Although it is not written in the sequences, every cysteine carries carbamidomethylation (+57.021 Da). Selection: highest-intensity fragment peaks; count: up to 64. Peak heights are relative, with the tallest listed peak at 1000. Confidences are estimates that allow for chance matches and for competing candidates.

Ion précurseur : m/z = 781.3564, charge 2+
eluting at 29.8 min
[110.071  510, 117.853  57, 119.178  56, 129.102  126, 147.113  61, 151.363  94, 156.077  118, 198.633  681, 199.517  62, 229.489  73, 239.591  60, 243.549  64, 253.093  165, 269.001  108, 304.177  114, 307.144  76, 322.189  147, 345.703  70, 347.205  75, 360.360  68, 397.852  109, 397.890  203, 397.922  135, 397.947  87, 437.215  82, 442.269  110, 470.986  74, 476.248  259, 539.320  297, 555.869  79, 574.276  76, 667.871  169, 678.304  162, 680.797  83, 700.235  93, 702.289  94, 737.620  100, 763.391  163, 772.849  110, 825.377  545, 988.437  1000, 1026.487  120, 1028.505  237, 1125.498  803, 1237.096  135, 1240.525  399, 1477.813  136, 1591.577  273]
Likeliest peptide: ALHN[+0.9840]HYFSDETAR (99%)
Modifications: deamidation on N4
Molecular formula: C68H96N20O23
Calculated monoisotopic mass: 1560.6957 Da
Precursor error: +1.6 ppm
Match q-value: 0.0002
Peak assignments: 110.071 Imm-H; 253.093 int(HN[+0.9840]); 304.177 b(3)-H2O; 322.189 b(3); 347.205 y(3); 437.215 b(4); 476.248 y(4); 574.276 b(5); 678.304 y(6); 772.849 p-NH3++; 825.377 y(7); 988.437 y(8); 1125.498 y(9); 1240.525 y(10)

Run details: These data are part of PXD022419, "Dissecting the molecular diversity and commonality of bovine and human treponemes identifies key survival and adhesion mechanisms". Cleaved with trypsin. MS/MS acquired on Q Exactive.